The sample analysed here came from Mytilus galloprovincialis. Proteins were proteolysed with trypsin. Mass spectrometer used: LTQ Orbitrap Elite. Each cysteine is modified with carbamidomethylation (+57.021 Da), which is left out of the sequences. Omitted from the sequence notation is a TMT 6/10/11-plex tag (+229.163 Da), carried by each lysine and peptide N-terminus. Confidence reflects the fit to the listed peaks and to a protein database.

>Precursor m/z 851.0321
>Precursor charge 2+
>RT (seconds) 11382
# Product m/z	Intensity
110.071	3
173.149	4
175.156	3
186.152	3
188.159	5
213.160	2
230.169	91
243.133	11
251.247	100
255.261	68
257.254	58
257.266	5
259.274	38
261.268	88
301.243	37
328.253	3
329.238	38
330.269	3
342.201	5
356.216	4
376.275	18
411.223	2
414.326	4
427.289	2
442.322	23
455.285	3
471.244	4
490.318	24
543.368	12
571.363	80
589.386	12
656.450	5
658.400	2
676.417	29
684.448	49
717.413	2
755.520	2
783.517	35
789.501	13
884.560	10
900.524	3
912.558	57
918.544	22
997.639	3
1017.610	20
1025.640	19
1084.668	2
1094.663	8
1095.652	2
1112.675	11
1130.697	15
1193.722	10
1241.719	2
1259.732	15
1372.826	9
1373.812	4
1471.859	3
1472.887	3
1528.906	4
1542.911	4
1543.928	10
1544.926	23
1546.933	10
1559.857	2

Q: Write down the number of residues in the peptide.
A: Its length is 11 residues.

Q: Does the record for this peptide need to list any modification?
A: Nope.

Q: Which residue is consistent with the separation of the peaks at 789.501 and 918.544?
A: A residue mass of 129.043, that of glutamate (E), matches the observed gap of 129.043.

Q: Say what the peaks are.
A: 376.28 y1 | 490.32 y2 | 589.39 y3 | 676.42 y4 | 789.50 y5 | 918.54 y6 | 1017.61 y7 | 1130.70 y8 | 1259.73 y9 | 1372.83 y10 | 329.24 b1 | 442.32 b2 | 571.36 b3 | 684.45 b4 | 783.52 b5 | 912.56 b6 | 1025.64 b7 | 1112.68 b8 | 1241.72 y9-H2O | 1094.66 b8-H2O | 1193.72 b9-H2O | 301.24 a1 | 414.33 a2 | 543.37 a3 | 656.45 a4 | 755.52 a5 | 884.56 a6 | 213.16 internal-LV | 243.13 internal-LE | 342.20 internal-ELV | 356.22 internal-LEL | 455.29 internal-LELV | 471.24 internal-ELVE | 230.17 tag ion

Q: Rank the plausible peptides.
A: VLELVEISVNK (prob. 0.99)

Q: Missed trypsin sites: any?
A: The peptide contains none.